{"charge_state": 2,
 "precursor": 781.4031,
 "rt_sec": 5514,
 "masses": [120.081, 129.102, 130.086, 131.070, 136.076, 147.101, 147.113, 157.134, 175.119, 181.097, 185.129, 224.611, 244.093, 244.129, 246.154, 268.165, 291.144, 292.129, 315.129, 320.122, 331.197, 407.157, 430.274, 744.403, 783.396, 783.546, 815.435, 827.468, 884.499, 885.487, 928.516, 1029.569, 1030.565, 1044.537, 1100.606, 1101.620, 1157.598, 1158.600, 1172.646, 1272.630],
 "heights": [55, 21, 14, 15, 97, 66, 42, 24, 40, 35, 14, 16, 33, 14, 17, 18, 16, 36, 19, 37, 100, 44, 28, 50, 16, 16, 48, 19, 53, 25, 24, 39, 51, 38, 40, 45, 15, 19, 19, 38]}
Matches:
- FGDAAATLAGQEAIAR 99%
Calculated mass: 1560.7896 Da | Precursor mass error: +1.3 ppm | Intensity explained: 35% | Bonds covered: 9 of 15 | Species: Chlamydomonas reinhardtii
Matched peaks: {"175.119": "y1 +R", "246.154": "y2 +A", "430.274": "y4 +AI", "744.403": "y7 +GQE", "815.435": "y8 +A", "928.516": "y9 +L", "1029.569": "y10 +T", "1100.606": "y11 +A", "320.122": "b3 +FGD", "292.129": "a3", "244.093": "int GDA", "244.129": "int AAT", "315.129": "int GQE", "120.081": "immonium F"}

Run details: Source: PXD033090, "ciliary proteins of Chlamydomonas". Species of origin: Chlamydomonas reinhardtii. The sample: strain: 21gr (CC-1690, mt+); genotype: wild type; material: cilia. Proteins were cut into peptides with trypsin. MS instrument: Q Exactive HF | fragmentation: HCD.